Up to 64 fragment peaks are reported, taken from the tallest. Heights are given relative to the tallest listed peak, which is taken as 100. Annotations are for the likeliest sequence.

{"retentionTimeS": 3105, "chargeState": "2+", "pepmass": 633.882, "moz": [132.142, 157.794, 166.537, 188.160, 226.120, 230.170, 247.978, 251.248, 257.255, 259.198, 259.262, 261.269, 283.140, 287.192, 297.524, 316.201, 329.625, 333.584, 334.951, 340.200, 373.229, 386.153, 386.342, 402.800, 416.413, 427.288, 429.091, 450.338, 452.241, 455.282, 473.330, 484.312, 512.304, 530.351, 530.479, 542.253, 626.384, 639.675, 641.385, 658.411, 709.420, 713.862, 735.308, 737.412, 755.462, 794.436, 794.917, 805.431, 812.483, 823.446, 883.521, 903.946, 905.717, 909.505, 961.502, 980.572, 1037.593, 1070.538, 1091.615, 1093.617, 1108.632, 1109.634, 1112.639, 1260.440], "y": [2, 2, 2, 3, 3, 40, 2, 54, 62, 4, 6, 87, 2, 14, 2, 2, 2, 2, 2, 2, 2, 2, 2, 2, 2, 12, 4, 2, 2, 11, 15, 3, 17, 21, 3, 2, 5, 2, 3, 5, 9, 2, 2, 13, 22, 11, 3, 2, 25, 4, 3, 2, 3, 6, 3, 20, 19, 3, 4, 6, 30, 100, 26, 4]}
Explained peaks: 226.120 internal PAG; 230.170 cleaved tag; 259.198 a1+; 283.140 internal GPQ; 287.192 b1+; 427.288 a3+; 455.282 b3+; 473.330 y2+; 484.312 a4+; 512.304 b4+; 530.351 y3+; 641.385 y4-NH3+; 658.411 y4+; 709.420 a6+; 737.412 b6+; 755.462 y5+; 794.436 b7+; 812.483 y6+; 883.521 y7+; 980.572 y8+
What it could be: {"(+229.16)-GPAGPQGPK(+229.16)": "almost certain, 99%"}
PTMs: a TMT 6/10/11-plex tag on the N-terminus and a TMT 6/10/11-plex tag on K9 | Calculated mass: 1265.7498 Da | Intensity explained: 34% | Bonds covered: 7 of 8 | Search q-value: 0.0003 | Organism: Mytilus galloprovincialis | Neutral mass: 1265.749 Da | Residues the ladder does not order: P8-K9

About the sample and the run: Sample origin: Mytilus galloprovincialis. Recorded for this sample: run type: fraction series; material: gills; mixed conditions: control, solvent control (acetone) and TDCPP 10 µg/L at 7 and 28 days; extract: high pH reversed-phase peptide fraction; fraction: fraction 5. The proteins underwent trypsin digestion. Data acquired on LTQ Orbitrap Elite.